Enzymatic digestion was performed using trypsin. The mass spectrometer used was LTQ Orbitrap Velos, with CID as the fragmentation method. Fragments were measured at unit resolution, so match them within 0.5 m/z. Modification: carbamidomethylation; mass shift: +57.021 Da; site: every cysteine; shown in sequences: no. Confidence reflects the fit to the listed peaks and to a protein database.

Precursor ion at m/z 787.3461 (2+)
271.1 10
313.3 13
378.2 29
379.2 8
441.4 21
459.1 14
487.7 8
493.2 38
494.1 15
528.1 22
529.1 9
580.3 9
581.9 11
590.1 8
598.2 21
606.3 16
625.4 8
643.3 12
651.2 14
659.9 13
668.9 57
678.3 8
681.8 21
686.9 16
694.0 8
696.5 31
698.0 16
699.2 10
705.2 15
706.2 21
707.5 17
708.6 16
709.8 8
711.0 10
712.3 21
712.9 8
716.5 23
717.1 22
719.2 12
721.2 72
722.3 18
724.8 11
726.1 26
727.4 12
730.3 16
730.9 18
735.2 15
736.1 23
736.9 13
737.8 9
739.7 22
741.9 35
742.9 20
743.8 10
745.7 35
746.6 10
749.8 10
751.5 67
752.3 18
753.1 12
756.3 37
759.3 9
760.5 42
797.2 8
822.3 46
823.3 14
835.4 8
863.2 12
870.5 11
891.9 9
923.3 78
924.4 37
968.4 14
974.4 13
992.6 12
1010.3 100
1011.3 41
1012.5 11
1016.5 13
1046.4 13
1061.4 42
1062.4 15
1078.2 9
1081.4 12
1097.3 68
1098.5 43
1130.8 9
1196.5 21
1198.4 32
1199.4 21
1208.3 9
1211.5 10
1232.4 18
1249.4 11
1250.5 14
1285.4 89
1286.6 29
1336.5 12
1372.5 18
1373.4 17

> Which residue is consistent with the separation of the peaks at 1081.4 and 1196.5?
The residue matching the gap of 115.1 is aspartate (D), residue mass 115.0.

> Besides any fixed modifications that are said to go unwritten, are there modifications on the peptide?
Negative.

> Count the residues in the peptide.
It contains 16 residues.

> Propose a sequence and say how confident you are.
#1 NSSSTSSTTDLDSGSK [0.99]

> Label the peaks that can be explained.
378.2 is y4 | 493.2 is y5 | 606.3 is y6 | 721.2 is y7 | 822.3 is y8 | 923.3 is y9 | 1010.3 is y10 | 1097.3 is y11 | 1198.4 is y12 | 1285.4 is y13 | 643.3 is y13^2+ | 1372.5 is y14 | 686.9 is y14^2+ | 730.3 is y15^2+ | 651.2 is b7 | 968.4 is b10 | 1081.4 is b11 | 1196.5 is b12 | 459.1 is b5-H2O | 735.2 is b8-NH3 | 835.4 is b9-H2O | 379.2 is y4 iso1 | 494.1 is y5 iso1 | 722.3 is y7 iso1 | 823.3 is y8 iso1 | 924.4 is y9 iso1 | 1011.3 is y10 iso1 | 1098.5 is y11 iso1 | 1199.4 is y12 iso1 | 1286.6 is y13 iso1 | 1373.4 is y14 iso1

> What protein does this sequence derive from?
Protein strawberry notch (sno, A8JUV0), residues 1485 to 1500.

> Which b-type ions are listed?
b7, b10, b11 and b12.

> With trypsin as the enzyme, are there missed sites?
No site was missed.

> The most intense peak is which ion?
m/z 1010.3 is y10: the last 10 residues (STTDLDSGSK), charge 1+.